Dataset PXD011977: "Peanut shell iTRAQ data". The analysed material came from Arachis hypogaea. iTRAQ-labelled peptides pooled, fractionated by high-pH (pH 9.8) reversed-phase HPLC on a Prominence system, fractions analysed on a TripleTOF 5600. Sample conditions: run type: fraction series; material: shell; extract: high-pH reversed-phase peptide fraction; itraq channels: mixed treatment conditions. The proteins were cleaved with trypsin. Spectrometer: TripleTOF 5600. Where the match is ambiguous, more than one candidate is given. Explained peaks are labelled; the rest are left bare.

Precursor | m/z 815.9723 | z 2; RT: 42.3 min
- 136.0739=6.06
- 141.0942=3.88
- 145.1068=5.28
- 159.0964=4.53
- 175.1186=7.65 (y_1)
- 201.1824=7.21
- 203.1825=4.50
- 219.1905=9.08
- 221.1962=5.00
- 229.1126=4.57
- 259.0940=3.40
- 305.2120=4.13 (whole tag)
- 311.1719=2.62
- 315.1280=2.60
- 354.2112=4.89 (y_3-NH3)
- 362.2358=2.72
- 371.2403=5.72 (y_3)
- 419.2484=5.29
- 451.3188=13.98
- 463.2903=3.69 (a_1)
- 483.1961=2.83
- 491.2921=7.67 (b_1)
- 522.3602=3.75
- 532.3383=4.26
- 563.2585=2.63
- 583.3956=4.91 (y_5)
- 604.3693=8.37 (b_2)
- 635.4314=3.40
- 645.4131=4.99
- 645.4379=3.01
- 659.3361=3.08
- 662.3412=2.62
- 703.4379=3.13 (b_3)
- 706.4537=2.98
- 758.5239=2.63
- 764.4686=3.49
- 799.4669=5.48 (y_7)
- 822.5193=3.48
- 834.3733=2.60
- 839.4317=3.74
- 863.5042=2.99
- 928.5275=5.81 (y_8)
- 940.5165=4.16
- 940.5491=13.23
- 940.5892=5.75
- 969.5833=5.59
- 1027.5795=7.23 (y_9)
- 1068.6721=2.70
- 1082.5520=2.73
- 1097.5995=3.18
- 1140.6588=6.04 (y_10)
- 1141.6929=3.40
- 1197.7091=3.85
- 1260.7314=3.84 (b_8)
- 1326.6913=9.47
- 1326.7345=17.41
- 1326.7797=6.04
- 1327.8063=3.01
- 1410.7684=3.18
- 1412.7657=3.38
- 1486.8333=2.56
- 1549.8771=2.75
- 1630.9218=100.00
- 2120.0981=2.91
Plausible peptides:
1. (+304.21)-WLVESELVPVR, confident
Mods: an iTRAQ 8-plex tag on the N-terminus
Elemental formula: C69[13C]7H123N18[15N]O20
Precursor mass error: -5.9 ppm
Bond coverage: 7 of 10
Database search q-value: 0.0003
Residues the ladder does not order: S5-E6, L7-V8, P9-V10